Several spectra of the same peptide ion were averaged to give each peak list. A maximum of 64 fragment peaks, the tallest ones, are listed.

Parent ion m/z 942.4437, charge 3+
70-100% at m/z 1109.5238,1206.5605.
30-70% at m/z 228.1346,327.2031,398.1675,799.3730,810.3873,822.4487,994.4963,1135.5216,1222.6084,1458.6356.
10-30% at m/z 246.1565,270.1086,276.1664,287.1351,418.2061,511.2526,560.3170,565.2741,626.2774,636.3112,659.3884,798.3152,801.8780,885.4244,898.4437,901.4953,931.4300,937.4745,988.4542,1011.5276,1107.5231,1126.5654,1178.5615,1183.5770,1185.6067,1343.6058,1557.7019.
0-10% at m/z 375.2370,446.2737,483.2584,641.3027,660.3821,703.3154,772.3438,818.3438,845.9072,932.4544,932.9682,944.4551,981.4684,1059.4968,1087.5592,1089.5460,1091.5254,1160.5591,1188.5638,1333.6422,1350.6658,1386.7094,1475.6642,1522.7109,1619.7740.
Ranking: {"FDGFVHS(fo)IGFAPGDQLDGDYVNAVTR": "95%"}
PTMs: formylation on S7
Chemical formula: C127H181N33O41
Calculated mass: 2824.3093 Da
Explained intensity: 59%
Organism: Escherichia coli
Order not shown by the fragments: F1-H6, G13-D14, T25-R26
Identified fragments: 270.11 [PGD internal]; 276.17 [y2]; 375.24 [y3]; 398.17 [PGDQ internal]; 446.27 [y4]; 511.25 [PGDQL internal]; 560.32 [y5]; 626.28 [PGDQLD internal]; 659.39 [y6]; 660.38 [y6 M+1]; 703.32 [b6]; 801.88 [y15-NH3 2+]; 810.39 [y15 2+]; 818.34 [b7]; 822.45 [y7]; 845.91 [y16 2+]; 931.43 [b8]; 937.47 [y8]; 988.45 [b9]; 994.50 [y9]; 1107.52 [a10]; 1109.52 [y10]; 1135.52 [b10]; 1178.56 [a11]; 1206.56 [b11]; 1222.61 [y11]; 1333.64 [y12-NH3]; 1350.67 [y12]; 1475.66 [b14]; 1522.71 [y14]; 1619.77 [y15]

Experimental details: The sample material stems from Escherichia coli. The fragments were produced by HCD.